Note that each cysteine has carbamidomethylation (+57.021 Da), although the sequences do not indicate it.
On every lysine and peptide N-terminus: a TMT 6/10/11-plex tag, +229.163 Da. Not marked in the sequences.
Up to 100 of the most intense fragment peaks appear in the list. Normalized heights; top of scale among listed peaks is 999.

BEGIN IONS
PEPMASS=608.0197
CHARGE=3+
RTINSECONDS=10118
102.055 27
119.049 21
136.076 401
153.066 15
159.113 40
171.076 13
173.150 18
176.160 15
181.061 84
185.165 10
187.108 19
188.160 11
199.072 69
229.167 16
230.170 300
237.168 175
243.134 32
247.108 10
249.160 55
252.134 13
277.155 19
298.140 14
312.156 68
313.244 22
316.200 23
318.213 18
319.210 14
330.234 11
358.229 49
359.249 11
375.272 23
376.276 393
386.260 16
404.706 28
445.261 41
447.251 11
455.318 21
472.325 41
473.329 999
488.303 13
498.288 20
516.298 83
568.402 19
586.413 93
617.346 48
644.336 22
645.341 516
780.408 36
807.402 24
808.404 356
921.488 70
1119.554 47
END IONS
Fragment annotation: immonium E = 102.055; immonium Y = 136.076; SV-28 internal = 159.113; SV internal = 187.108; intact tag = 230.170; y(2)(2+) = 237.168; IE internal = 243.134; YI-28 internal = 249.160; YI internal = 277.155; a(1) = 330.234; b(1) = 358.229; y(1)-17 = 359.249; y(1) = 376.276; b(2) = 445.261; y(2)-18 = 455.318; y(2) = 473.329; a(3) = 488.303; b(3)-18 = 498.288; b(3) = 516.298; y(3)-18 = 568.402; y(3) = 586.413; a(4) = 617.346; b(4) = 645.341; a(5) = 780.408; b(5) = 808.404; b(6) = 921.488; b(8)-18 = 1119.554
Best match: QSAEYIESVLPK
Confidence: 0.99
Other possibilities: none
Mods: only the fixed ones; Elemental formula: C77[13C]8H138N16[15N]2O25; Precursor error: +4.6 ppm; Matched intensity: 86%; Backbone bonds with an ion: 9 of 11; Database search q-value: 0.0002; Protein match: Transketolase (EMIHUDRAFT_437959, R1DMT8); Organism: Emiliania huxleyi; Residues the ladder does not order: E7-V9

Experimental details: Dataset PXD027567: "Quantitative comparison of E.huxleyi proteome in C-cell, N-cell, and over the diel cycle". Organism of origin: Emiliania huxleyi. The proteins underwent trypsin digestion. The instrument in this experiment was Q Exactive HF; ions were fragmented by HCD.